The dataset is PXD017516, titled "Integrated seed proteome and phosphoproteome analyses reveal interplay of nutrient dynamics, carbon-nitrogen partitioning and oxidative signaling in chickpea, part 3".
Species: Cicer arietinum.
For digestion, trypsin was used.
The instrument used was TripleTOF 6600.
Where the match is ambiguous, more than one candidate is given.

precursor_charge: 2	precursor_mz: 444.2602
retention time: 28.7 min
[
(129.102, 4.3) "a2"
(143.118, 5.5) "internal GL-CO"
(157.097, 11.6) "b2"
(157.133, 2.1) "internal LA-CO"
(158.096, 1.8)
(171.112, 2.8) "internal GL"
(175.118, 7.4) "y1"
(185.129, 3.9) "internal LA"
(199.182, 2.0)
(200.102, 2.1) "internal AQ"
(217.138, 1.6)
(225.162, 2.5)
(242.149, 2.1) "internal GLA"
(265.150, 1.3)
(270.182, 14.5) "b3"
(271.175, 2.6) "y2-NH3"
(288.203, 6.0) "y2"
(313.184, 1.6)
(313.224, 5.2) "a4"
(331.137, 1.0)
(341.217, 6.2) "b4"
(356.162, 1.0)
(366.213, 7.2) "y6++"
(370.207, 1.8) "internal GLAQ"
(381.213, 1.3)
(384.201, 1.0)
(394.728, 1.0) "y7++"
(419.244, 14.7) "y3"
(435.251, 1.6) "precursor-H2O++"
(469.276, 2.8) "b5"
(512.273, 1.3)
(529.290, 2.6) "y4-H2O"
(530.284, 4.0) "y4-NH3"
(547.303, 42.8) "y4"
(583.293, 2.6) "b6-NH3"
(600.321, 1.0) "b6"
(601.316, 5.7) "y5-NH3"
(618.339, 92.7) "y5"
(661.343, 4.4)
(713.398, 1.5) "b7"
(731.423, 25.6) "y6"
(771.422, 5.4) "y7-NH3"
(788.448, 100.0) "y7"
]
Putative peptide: VGLAQMLR
Estimated confidence: 99%
Competing matches: none in contention
Theoretical neutral mass: 886.5059 Da
Backbone bonds with an ion: 7 of 7
Taxon: Cicer arietinum
Precursor neutral mass: 886.506 Da